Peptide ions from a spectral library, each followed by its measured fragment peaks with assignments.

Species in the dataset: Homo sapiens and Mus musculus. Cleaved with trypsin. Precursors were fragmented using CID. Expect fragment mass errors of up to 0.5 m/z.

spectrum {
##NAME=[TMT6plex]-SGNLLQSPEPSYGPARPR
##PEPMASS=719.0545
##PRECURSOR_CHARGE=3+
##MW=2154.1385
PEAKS
345.1,"36"
376.0,"53"
458.3,"54"
488.1,"49" <b3>
491.7,"61"
492.7,"41"
500.8,"999" <y9++>
573.2,"63"
579.1,"38"
601.1,"281" <b4>
602.2,"69" <b4 isotope>
613.8,"165" <y11++ or y17+++>
618.7,"60"
619.5,"56"
628.7,"40"
636.2,"71" <y6-NH3>
648.1,"49"
649.1,"45"
653.1,"42" <y6>
657.3,"171" <y12++>
660.3,"51"
675.4,"47"
682.6,"40"
686.7,"334"
694.1,"69"
695.0,"145"
697.4,"158"
700.9,"104"
701.8,"74"
702.4,"38"
703.1,"163"
703.8,"57"
704.7,"66"
706.3,"39"
707.0,"121"
708.5,"64"
709.8,"183"
710.6,"96"
713.1,"178" <precursor-H2O+++>
714.1,"48"
750.1,"51"
777.5,"47"
816.4,"56" <y7>
834.7,"40"
842.4,"191" <b6>
843.4,"103" <b6 isotope>
844.2,"40"
911.5,"36"
921.4,"55"
929.5,"249" <b7>
930.5,"46" <b7 isotope>
942.7,"164" <b16++>
963.7,"59"
979.4,"46"
983.2,"123"
990.6,"41"
991.5,"56"
999.1,"130"
1000.0,"423" <y9>
1001.0,"244" <y9 isotope>
1127.5,"46"
1155.4,"340" <b9>
1156.4,"99" <b9 isotope>
1227.4,"51"
}
Match probability: 99%

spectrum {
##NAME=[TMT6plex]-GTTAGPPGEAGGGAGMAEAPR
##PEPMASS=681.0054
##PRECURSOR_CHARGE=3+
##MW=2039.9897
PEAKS
272.1,"398" <y2>
343.0,"587" <y3>
344.2,"117"
376.3,"121"
450.2,"107"
460.2,"133"
472.3,"214" <y4>
476.1,"303"
487.2,"139" <y11++>
534.7,"145" <b10++>
535.3,"117"
537.2,"107"
543.0,"338" <y5>
560.2,"151" <b4>
577.5,"107"
591.8,"159" <b12++>
603.3,"175"
617.0,"264" <b5>
618.2,"123" <b5 isotope>
620.4,"331" <b13++>
631.9,"130"
642.0,"148"
648.8,"589"
649.8,"404"
651.5,"126"
655.2,"112"
656.2,"792"
658.2,"154"
659.3,"689"
661.0,"124"
661.8,"144"
662.9,"550"
669.0,"130"
670.4,"112"
672.1,"999"
674.0,"148" <y6>
675.3,"424"
731.3,"410" <y7>
741.1,"129"
749.5,"220"
750.2,"523" <b16++>
755.9,"255"
756.7,"111"
785.2,"290" <b17++ or y8-NH3>
785.9,"522"
809.4,"123"
825.0,"107"
850.1,"943" <b18++>
868.2,"112" <b8>
885.2,"470" <b19++>
886.1,"681"
912.2,"250"
973.8,"151"
987.4,"144"
1058.4,"154"
1075.2,"141"
1125.4,"123" <b11>
1132.3,"185"
1187.4,"506"
1203.4,"249"
1204.3,"433"
1205.3,"255"
1206.3,"405"
1207.3,"258"
}
Match probability: 99%

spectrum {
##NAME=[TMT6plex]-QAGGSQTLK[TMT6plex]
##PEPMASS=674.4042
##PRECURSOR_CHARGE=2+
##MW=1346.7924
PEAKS
230.3,"167"
248.3,"47"
330.2,"74" <a1>
358.2,"331" <b1>
359.1,"54" <b1 isotope>
376.2,"263" <y1>
408.9,"68"
429.3,"101" <b2>
464.9,"56"
479.1,"58"
486.5,"55" <b3>
489.4,"101" <y2>
529.5,"56"
532.2,"318"
543.3,"71" <b4>
585.8,"90"
587.6,"68"
588.3,"75"
590.4,"94" <y3>
595.4,"49"
601.0,"69"
630.3,"80" <b5>
637.0,"56"
642.4,"156"
643.4,"56"
645.0,"57"
646.4,"69"
647.4,"282"
648.3,"48"
651.3,"161"
652.2,"172"
655.5,"60"
656.5,"419"
657.5,"55"
659.1,"91"
659.9,"60"
662.7,"232"
665.6,"999" <precursor-H2O++>
668.8,"66"
702.5,"232"
718.5,"66" <y4>
758.4,"54" <b6>
815.6,"47"
817.3,"266"
859.2,"48" <b7>
860.2,"47"
861.1,"52"
862.4,"111" <y6>
919.3,"220" <y7>
920.3,"99" <y7 isotope>
944.4,"49"
954.4,"99" <b8-H2O>
972.6,"245" <b8 or y8-H2O>
973.6,"49"
990.7,"521" <y8>
1118.4,"88"
1172.6,"48"
1173.5,"82"
1189.4,"84"
1190.3,"303"
1191.3,"217"
1192.3,"155"
1193.4,"177"
1194.6,"77"
}
Match probability: 99%